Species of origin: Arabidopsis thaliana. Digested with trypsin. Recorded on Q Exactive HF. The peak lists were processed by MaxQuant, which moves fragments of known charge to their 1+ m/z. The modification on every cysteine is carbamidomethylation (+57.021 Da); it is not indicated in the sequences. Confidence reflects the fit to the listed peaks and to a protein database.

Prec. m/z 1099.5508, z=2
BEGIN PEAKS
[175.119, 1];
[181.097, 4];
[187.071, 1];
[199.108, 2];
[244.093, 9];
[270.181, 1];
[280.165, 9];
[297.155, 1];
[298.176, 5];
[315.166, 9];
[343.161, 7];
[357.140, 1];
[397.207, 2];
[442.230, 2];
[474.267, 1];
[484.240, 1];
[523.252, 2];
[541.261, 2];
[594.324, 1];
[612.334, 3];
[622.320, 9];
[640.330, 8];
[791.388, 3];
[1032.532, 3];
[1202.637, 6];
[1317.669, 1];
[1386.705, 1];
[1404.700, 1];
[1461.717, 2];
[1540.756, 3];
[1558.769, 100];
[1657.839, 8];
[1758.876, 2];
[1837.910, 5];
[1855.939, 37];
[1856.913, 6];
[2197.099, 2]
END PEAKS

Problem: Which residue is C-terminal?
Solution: Arginine, symbol R.

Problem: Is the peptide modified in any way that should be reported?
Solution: Yes. Reportable: deamidation on N1.

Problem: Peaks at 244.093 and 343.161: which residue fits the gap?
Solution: Subtraction gives 99.068, which matches the residue mass of valine (V) (99.068).

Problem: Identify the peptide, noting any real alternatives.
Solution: N(+0.98)AGVPTVPGSDGLLQSTEEAVR
Est. probability: 0.95

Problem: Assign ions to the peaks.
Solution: 175.12 = y1+, 181.10 = internal PT-H2O, 187.07 = b2+, 199.11 = internal PT, 244.09 = b3+, 280.17 = internal VPT-H2O, 298.18 = internal VPT, 315.17 = a4+, 343.16 = b4+, 357.14 = internal PGSD, 474.27 = y4+, 523.25 = b6-H2O+, 541.26 = b6+, 612.33 = a7+, 622.32 = b7-H2O+, 640.33 = b7+, 791.39 = y7+, 1032.53 = y9+, 1202.64 = y11+, 1317.67 = y12+, 1404.70 = y13+, 1461.72 = y14+, 1540.76 = y15-H2O+, 1558.77 = y15+, 1657.84 = y16+, 1758.88 = y17+, 1855.94 = y18+

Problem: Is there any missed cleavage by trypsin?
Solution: The peptide contains none.

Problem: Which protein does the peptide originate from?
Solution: Biotin carboxylase, chloroplastic (CAC2, O04983), residues 197 to 218 (other genes whose proteins hold it: 3).

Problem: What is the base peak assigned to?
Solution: mz=1558.769; ion=y15+; description=the last 15 residues (PGSDGLLQSTEEAVR), charge 1+

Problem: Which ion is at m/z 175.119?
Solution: At m/z 175.119 the ion is y1+, which denotes the last residue (R), charge 1+.